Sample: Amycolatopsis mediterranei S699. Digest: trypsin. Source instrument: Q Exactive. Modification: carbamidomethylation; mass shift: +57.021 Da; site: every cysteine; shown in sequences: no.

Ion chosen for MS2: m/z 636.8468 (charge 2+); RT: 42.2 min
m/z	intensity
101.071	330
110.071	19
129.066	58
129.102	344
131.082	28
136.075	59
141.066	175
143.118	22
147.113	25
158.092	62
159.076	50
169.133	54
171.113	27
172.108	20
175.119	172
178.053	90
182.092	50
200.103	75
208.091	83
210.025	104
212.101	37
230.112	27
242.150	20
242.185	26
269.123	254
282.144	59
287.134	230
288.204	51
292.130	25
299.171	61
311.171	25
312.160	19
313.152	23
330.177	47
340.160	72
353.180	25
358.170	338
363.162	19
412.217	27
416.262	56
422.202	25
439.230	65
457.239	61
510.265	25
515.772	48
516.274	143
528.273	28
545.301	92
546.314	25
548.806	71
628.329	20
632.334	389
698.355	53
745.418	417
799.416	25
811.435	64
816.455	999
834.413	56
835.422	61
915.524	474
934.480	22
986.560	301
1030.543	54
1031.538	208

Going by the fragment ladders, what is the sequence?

The 2+ precursor ion, m/z 636.8468, has neutral mass 1271.679 Da.

y ladder from the C-terminus, baseline water + proton = 19.018:
y1 175.119: +156.101 = R
y2 288.204: +113.085 = L/I
y3 416.262: +128.058 = Q
y4 545.301: +129.039 = E
y5 632.334: +87.033 = S
y6 745.418: +113.084 = L/I
y7 816.455: +71.037 = A
y8 915.524: +99.069 = V
y9 986.560: +71.036 = A
Intact peptide (MH+) less the final y ion: 286.13 = an open gap

b series | from N-terminus | start H+ (1.007):
b2 159.076: +158.069 = a gap that may be A + S, or G + T (this step gives no order)
b3 287.134: +128.058 = Q
b4 358.170: +71.036 = A
b5 457.239: +99.069 = V
b6 528.273: +71.034 = A

Reading, N- to C-terminus: (158.069 Da)QAVALSEQLR (unresolved stretches are given as masses). Each L may be isoleucine.

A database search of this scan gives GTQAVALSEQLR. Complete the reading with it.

158.069: GT, 158.069 by calculation
Peptide mass: 1271.683 Da (calculated).

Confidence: very high
Peak labels: 175.119 y1; 288.204 y2; 416.262 y3; 545.301 y4; 632.334 y5; 745.418 y6; 816.455 y7; 915.524 y8; 986.560 y9; 159.076 b2; 287.134 b3; 358.170 b4; 457.239 b5; 528.273 b6; 158.092 y1-NH3; 548.806 y10-H2O 2+; 141.066 b2-H2O; 269.123 b3-H2O; 340.160 b4-H2O; 439.230 b5-H2O; 510.265 b6-H2O; 131.082 a2; 330.177 a4; 628.329 precursor-NH3 2+; 143.118 int(AV-CO); 171.113 int(AV); 172.108 int(QA-CO); 200.103 int(QA); 212.101 int(TQ-H2O); 230.112 int(TQ); 242.150 int(QL); 299.171 int(QAV); 101.071 immonium Q